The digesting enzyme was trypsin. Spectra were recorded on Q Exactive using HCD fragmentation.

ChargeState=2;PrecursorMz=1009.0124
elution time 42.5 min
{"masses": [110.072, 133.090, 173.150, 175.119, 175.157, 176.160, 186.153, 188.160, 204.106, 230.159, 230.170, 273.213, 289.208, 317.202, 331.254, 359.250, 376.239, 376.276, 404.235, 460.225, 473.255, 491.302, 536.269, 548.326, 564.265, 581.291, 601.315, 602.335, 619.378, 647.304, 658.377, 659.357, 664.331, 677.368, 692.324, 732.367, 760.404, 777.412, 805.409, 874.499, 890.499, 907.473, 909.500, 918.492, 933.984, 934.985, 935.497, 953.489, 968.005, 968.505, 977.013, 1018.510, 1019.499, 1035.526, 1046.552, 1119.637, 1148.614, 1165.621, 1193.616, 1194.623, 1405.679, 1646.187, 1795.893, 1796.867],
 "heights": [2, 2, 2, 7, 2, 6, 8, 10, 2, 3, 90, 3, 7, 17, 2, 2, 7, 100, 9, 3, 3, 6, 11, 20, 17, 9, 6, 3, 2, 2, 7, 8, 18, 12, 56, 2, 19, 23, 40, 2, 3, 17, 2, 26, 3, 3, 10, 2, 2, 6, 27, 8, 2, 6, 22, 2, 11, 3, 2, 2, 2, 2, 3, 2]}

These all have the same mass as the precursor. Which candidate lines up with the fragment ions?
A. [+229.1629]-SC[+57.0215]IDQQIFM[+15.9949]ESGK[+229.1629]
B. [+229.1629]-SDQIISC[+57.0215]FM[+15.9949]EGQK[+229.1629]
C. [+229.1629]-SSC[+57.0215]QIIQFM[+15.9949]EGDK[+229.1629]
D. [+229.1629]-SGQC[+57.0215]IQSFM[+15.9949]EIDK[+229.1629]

Final answer: C, [+229.1629]-SSC[+57.0215]QIIQFM[+15.9949]EGDK[+229.1629].

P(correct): 99%
Fragment assignments: {"230.170": "whole tag", "289.208": "a1", "317.202": "b1", "359.250": "y1-NH3", "376.239": "a2", "376.276": "y1", "404.235": "b2", "491.302": "y2", "536.269": "a3", "548.326": "y3", "564.265": "b3", "659.357": "y4-H2O", "664.331": "a4", "677.368": "y4", "692.324": "b4", "760.404": "y5-CH4SO", "777.412": "a5", "805.409": "b5", "890.499": "a6", "907.473": "y6-CH4SO", "918.492": "b6", "977.013": "precursor-CH4SO++", "1035.526": "y7-CH4SO", "1046.552": "b7", "1148.614": "y8-CH4SO", "1165.621": "a8", "1193.616": "b8", "1194.623": "b8 iso1"}